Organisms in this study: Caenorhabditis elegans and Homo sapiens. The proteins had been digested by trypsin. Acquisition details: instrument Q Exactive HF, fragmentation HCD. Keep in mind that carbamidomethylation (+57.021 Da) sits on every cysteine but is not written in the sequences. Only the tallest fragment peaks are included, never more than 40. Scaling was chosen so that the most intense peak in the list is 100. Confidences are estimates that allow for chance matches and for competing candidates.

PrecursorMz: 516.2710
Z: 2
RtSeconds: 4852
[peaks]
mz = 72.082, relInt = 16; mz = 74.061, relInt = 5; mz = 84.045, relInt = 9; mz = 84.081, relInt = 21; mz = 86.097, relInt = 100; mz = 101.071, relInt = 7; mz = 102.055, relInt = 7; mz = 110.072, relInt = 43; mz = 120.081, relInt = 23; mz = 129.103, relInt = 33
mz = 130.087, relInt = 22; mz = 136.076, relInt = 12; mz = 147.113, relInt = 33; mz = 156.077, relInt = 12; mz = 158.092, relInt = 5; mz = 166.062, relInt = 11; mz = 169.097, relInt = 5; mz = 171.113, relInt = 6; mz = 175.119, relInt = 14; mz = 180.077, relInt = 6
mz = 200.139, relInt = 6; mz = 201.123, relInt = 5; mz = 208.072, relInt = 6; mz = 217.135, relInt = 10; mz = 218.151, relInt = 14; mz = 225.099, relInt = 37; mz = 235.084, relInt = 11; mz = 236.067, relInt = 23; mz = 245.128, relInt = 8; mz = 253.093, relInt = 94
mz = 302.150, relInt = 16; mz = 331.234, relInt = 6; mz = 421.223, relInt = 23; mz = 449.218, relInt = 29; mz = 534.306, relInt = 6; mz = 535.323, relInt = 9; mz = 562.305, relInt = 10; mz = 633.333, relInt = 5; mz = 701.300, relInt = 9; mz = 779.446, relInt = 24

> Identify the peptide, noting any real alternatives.
DHPFGFIAK
Match probability: 0.99

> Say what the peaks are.
- 84.08: Imm-K-NH3
- 86.10: Imm-L/I
- 110.07: Imm-H
- 120.08: Imm-F
- 129.10: y1-H2O
- 130.09: y1-NH3
- 147.11: y1
- 200.14: y2-H2O
- 201.12: y2-NH3
- 217.14: internal PF-CO
- 218.15: y2
- 225.10: a2
- 235.08: b2-H2O
- 245.13: internal PF
- 253.09: b2
- 302.15: internal PFG
- 331.23: y3
- 449.22: internal PFGF
- 535.32: y5
- 562.31: internal PFGFI
- 701.30: b6
- 779.45: y7

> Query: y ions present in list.
y1, y2, y3, y5 and y7.